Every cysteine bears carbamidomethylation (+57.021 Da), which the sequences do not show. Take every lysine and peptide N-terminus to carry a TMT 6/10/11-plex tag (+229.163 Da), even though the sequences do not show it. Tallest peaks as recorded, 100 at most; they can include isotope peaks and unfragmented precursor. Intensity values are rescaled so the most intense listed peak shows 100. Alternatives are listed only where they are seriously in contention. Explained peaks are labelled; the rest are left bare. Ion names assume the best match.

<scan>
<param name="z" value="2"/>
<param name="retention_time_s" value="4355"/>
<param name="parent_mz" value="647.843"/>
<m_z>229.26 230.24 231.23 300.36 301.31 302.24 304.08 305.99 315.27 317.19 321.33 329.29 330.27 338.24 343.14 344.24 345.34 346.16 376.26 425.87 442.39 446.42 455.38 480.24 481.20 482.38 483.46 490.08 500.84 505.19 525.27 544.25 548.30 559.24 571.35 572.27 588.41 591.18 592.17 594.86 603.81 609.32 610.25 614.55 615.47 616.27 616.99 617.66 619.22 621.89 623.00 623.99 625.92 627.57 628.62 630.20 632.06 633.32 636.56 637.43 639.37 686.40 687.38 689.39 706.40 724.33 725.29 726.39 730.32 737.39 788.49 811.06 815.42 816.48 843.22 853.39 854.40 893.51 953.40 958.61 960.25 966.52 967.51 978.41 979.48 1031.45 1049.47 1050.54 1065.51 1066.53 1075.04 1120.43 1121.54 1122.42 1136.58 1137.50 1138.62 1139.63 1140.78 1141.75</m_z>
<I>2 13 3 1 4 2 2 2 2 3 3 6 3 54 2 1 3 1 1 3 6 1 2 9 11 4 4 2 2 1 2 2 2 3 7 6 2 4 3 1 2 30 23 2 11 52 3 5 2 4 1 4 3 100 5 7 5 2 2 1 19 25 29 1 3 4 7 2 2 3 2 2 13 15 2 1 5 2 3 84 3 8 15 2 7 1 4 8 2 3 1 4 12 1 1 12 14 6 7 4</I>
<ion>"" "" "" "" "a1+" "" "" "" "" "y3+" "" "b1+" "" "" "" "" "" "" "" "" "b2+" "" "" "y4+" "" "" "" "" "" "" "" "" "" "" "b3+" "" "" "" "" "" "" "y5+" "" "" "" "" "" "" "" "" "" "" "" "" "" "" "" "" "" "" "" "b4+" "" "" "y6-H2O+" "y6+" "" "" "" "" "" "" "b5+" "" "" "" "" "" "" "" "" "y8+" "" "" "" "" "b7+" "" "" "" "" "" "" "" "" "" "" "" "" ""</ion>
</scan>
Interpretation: VLEDEYAAR
Certainty: 0.90
Modifications: only the fixed ones; Molecular formula: C54[13C]4H92N13[15N]O19; Calculated mass: 1293.6768 Da; Matched intensity: 15%; Cleavages seen: 7 of 8; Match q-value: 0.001; From protein: Uncharacterized protein (PAPYR_7645, A0ABQ8UCI9); Location: 1059-1067; Precursor neutral mass: 1293.671 Da

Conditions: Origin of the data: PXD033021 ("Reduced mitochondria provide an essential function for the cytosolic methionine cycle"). This sample is of Paratrimastix pyriformis origin. Conditions of this sample: material: cells; tmt channels: differential centrifugation subcellular fractions (LOPIT). Proteins were cut into peptides with trypsin. Instrument: Orbitrap Fusion (fragmentation by CID). The fragment scans are low resolution (about ±0.5 m/z).